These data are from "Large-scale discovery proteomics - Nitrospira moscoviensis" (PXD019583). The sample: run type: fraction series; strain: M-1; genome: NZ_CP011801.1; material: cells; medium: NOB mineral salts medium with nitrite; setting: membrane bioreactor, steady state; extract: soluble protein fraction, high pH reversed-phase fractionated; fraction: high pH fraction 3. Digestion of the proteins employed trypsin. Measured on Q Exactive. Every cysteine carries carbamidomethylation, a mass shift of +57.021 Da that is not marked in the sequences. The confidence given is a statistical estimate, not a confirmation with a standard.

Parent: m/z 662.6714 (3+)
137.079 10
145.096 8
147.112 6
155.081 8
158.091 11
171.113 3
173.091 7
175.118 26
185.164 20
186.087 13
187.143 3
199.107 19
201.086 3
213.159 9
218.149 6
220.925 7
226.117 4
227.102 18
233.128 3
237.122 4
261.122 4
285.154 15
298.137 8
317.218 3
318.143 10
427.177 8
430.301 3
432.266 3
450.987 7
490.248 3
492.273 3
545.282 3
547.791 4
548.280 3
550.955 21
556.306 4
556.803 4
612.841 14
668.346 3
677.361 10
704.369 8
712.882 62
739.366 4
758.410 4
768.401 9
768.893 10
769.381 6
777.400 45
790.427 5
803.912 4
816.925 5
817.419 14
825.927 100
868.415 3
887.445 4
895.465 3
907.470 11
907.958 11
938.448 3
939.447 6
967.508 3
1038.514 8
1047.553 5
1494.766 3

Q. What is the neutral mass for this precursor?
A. Take the m/z, subtract 1.00728, multiply what remains by 3, and you get 1984.992 Da.

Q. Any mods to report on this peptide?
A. The answer is no.

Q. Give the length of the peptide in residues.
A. Residues: 17.

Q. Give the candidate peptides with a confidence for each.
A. ATYPEAELQAHLTETRR
Confidence in the match: 99%

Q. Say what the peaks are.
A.
145.096 a2
155.081 b2-H2O
158.091 y1-NH3
173.091 b2
175.118 y1
199.107 int. PE-CO
201.086 int. EA
227.102 int. PE
233.128 int. YP-CO
261.122 int. YP
298.137 int. PEA
318.143 b3-H2O
432.266 y3
492.273 y8++
547.791 y9-NH3++
550.955 y14+++
612.841 y10++
677.361 y11++
704.369 y12-NH3++
712.882 y12++
758.410 y6-NH3
768.401 y13-H2O++
768.893 y13-NH3++
777.400 y13++
816.925 y14-H2O++
817.419 y14-NH3++
825.927 y14++
895.465 y7-NH3
Looks chimeric with: VLESSVDAHGTVGSTDIVAK/3 at m/z 662.34, with y1 147.112, b2 213.159, y2 218.149, y3 317.218, y4 430.301, y8 790.427, b9 938.448